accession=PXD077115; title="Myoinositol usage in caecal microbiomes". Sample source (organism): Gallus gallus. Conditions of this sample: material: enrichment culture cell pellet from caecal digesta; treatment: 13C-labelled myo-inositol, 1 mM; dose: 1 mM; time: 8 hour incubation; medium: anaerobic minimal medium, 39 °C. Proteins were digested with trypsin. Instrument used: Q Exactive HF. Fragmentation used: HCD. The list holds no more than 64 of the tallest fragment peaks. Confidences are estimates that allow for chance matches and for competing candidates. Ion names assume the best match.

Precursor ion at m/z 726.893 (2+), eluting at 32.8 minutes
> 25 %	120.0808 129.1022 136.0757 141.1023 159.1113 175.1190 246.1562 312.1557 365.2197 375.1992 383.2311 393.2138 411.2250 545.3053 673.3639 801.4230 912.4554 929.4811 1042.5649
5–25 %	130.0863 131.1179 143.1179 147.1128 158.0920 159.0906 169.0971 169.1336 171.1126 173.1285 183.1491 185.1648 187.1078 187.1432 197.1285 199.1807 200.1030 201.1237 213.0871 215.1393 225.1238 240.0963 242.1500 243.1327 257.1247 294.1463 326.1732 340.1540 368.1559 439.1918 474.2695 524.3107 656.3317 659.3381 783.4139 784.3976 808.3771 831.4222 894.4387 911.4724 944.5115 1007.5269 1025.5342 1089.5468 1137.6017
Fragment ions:
175.1190  y1
246.1562  y2
375.1992  y3
474.2695  y4
545.3053  y5
673.3639  y6
801.4230  y7
929.4811  y8
1042.5649  y9
225.1238  b2
312.1557  b3
411.2250  b4
524.3107  b5
158.0920  y1-NH3
656.3317  y6-NH3
783.4139  y7-H2O
784.3976  y7-NH3
911.4724  y8-H2O
912.4554  y8-NH3
1025.5342  y9-NH3
294.1463  b3-H2O
393.2138  b4-H2O
197.1285  a2
383.2311  a4
143.1179  int AV-CO
159.1113  int SV-CO
169.0971  int SV-H2O
171.1126  int AV
173.1285  int IS-CO
187.1078  int SV
200.1030  int QA
201.1237  int IS
242.1500  int LQ
257.1247  int QQ
Peptide: (-17.03)-QISVLQQQAVEAR [0.99]
Modifications: cyclisation to pyroglutamate on the N-terminus
Elemental formula: C62H105N19O21
Share of listed intensity explained: 70%
Source protein: Myosin-9 (MYH9, P14105)
Location: 1358-1370
Measured neutral mass: 1451.771 Da
Order taken from the database: Q1-I2